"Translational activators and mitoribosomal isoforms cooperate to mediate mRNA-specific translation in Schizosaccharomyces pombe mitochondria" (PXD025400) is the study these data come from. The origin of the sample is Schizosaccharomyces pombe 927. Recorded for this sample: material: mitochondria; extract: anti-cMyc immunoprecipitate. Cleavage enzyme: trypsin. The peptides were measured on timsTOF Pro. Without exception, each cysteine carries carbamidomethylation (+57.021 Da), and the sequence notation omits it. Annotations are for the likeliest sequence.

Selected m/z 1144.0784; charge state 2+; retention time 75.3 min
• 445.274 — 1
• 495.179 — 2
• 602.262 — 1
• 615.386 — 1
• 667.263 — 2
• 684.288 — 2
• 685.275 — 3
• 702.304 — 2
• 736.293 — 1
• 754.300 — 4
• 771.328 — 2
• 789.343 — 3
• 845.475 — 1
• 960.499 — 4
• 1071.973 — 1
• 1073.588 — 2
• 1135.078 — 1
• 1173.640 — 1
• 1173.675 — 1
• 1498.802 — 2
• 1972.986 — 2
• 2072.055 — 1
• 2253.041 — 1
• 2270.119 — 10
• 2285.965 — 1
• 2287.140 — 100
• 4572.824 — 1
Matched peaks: [(445.27, "y4"), (615.39, "y6"), (845.48, "y8"), (960.50, "y9"), (1073.59, "y10"), (1498.80, "y14"), (1972.99, "y19"), (2072.06, "y20"), (702.30, "b7"), (789.34, "b8"), (684.29, "b7-H2O"), (685.28, "b7-NH3"), (771.33, "b8-H2O"), (1135.08, "precursor-H2O^2+"), (2287.14, "precursor")]
Leading candidate: QSVGDNTSPQTVIDTEGLNAIK
ID confidence: highly likely
Modifications: none
Elemental formula: C95H159N27O38
Precursor mass error: +3.6 ppm
Explained intensity: 82%
Cleavages seen: 9 of 21
Taxon: Schizosaccharomyces pombe
Residues the ladder does not order: Q1-S2, G4-T7, P9-V12, T15-E16, G17-L18, N19-K22